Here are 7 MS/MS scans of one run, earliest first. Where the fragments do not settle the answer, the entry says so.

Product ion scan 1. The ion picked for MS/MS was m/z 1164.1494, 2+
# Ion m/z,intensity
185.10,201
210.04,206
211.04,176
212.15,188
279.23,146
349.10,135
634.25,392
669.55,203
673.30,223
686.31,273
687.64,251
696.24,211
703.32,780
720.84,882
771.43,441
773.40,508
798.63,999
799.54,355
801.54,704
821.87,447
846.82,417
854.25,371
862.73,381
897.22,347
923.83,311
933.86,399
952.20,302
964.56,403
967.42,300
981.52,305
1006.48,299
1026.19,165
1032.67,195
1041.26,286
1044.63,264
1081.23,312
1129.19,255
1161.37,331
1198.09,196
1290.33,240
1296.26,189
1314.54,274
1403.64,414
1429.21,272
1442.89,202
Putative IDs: no confident match

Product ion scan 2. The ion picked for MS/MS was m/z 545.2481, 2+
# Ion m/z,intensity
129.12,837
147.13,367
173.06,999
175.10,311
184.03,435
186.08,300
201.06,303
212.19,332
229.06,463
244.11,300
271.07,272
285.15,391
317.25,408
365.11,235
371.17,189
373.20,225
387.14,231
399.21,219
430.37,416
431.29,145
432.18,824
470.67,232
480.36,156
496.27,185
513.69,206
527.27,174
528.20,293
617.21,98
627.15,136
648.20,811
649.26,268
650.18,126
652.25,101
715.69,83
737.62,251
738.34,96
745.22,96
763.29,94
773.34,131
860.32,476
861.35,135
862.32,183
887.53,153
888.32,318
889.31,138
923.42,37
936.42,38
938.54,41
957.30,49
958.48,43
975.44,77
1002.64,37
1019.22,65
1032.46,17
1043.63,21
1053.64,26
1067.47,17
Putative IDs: none found

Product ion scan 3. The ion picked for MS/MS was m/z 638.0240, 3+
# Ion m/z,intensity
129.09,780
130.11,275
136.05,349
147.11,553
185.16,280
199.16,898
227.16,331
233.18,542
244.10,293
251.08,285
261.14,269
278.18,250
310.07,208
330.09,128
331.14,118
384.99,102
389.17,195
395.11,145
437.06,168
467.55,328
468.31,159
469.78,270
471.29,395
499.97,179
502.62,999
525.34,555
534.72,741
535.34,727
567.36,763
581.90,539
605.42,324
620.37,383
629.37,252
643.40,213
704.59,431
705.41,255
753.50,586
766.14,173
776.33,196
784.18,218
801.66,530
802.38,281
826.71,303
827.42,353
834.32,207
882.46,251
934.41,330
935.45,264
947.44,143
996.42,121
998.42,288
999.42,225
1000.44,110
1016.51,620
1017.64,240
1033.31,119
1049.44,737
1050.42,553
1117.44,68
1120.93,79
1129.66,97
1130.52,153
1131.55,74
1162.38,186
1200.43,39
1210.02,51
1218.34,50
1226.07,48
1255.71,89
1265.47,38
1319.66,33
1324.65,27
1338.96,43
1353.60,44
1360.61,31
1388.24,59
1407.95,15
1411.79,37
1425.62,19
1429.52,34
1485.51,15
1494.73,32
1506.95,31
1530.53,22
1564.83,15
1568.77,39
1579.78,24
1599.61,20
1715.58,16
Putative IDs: none found

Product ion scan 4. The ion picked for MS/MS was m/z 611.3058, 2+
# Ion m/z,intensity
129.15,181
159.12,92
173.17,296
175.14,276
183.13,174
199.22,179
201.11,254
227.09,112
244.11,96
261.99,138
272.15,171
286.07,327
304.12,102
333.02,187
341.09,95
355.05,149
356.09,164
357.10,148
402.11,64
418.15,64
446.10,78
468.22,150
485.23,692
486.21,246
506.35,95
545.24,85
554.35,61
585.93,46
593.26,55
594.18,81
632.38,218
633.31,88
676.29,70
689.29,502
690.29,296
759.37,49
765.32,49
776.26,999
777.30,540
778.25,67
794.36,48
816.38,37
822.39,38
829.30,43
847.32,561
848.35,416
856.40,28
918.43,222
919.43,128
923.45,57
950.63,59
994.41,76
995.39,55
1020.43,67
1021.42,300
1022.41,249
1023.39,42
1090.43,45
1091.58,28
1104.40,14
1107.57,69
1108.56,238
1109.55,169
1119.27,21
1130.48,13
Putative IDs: no peptide assigned

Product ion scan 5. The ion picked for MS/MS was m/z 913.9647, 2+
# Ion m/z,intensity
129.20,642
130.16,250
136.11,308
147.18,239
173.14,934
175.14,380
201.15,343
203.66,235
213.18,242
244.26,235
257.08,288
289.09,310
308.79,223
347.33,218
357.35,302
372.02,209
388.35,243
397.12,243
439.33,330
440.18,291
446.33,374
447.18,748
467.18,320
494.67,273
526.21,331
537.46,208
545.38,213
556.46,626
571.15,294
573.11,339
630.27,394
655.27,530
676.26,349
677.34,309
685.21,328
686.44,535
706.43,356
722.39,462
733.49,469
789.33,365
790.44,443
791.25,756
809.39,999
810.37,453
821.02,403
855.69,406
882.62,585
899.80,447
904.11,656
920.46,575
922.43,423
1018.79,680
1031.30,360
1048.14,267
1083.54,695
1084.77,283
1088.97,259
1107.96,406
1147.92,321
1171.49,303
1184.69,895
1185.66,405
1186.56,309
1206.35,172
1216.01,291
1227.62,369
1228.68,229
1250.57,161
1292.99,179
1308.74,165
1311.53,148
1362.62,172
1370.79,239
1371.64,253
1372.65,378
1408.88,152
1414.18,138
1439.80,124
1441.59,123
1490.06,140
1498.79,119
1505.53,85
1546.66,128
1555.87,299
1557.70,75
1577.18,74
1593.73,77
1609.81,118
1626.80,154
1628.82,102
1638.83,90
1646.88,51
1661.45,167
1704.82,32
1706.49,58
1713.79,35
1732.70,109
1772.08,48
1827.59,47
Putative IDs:
- TVAGGAWTYNTTSAVTVK (confidence 98%)
Fragment matches: 147.18 [y1], 347.33 [y3], 446.33 [y4], 920.46 [y9], 1083.54 [y10], 1184.69 [y11], 1370.79 [y12], 1441.59 [y13], 1498.79 [y14], 1555.87 [y15], 1626.80 [y16], 201.15 [b2], 129.20 [y1-H2O], 1609.81 [y16-NH3], 439.33 [b6-H2O], 173.14 [a2], 244.26 [a3], 136.11 [imm Y], 1185.66 [y11 isotope], 1371.64 [y12 isotope]

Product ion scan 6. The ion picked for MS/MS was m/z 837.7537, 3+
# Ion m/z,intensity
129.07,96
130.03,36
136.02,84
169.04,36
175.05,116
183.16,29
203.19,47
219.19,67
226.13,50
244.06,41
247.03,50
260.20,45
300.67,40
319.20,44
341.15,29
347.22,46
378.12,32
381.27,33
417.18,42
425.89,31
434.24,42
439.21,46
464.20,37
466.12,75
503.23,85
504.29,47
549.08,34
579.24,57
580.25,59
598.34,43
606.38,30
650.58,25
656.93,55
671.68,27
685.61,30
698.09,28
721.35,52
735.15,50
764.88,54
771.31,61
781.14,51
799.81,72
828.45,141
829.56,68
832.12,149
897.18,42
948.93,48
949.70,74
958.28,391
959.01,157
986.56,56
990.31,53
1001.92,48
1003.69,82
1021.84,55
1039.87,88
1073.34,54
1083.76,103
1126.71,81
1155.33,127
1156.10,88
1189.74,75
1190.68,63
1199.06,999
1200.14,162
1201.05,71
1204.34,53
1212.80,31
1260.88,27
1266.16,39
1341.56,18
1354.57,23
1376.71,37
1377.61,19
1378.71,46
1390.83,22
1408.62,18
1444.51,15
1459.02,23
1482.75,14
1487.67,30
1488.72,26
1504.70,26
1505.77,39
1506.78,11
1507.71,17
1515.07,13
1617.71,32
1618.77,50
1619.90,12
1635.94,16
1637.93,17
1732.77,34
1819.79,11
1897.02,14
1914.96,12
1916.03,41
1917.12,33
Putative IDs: no reliable match

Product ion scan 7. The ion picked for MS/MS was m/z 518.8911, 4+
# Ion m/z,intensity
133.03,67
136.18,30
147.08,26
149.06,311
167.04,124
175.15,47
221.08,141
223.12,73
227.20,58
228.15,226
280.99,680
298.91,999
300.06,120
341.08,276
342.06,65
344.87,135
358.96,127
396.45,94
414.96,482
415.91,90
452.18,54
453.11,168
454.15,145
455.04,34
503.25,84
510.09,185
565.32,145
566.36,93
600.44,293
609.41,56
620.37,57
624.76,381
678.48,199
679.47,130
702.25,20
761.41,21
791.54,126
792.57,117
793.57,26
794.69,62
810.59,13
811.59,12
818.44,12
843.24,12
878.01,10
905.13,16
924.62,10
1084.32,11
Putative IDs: no peptide assigned

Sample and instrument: The sample derives from Xenopus laevis. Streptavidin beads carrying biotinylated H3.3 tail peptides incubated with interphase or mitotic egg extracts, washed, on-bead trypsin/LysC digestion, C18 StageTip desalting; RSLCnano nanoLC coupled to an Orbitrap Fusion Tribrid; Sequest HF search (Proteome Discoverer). Conditions of this sample: material: egg extract; extract: biotinylated H3.3 N-terminal tail peptide pull-down, streptavidin beads. Digestion protease: trypsin. Fragmentation technique: HCD. Fragments were measured at unit resolution, so match them within 0.5 m/z.